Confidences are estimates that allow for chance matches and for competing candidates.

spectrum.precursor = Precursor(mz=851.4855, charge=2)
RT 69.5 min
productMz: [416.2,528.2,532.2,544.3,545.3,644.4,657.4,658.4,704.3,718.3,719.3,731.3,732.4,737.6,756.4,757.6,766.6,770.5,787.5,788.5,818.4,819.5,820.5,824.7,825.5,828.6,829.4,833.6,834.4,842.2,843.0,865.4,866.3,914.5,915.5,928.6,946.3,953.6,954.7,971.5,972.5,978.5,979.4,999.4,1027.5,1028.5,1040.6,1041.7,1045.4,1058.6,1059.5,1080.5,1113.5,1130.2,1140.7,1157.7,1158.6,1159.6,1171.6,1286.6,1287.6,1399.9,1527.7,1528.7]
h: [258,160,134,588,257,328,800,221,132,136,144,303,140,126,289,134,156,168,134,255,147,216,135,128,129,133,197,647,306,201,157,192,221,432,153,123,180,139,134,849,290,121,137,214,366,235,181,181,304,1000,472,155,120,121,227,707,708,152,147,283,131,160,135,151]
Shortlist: {"GLFQVVSGGTVLQLQR": "99%"}
Molecular formula: C76H128N22O22 | Bond coverage: 10 of 15 | Organism: Sus scrofa | Observed mass: 1700.956 Da | Order taken from the database: G1-L2, F3-V5, G9-T10, L14-Q15
Fragment ions:
416.2 → y3
528.2 → b5-NH3
544.3 → y4
545.3 → b5
644.4 → b6
657.4 → y5
658.4 → y5 M+1
731.3 → b7
732.4 → b7 M+1
756.4 → y6
757.6 → y6 M+1
766.6 → y14(2+)
770.5 → b8-H2O
788.5 → b8
914.5 → y8
915.5 → y8 M+1
946.3 → b10
953.6 → y9-H2O
971.5 → y9
972.5 → y9 M+1
1027.5 → b11-H2O
1040.6 → y10-H2O
1045.4 → b11
1058.6 → y10
1059.5 → y10 M+1
1140.7 → b12-H2O
1157.7 → y11
1158.6 → b12
1159.6 → b12 M+1
1286.6 → b13
1287.6 → b13 M+1
1527.7 → b15
1528.7 → b15 M+1

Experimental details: The protease here was trypsin. Mass spectrometer: LTQ Orbitrap Velos. Fragmentation method: CID. Fragment masses are of low resolution, good to about 0.5 m/z.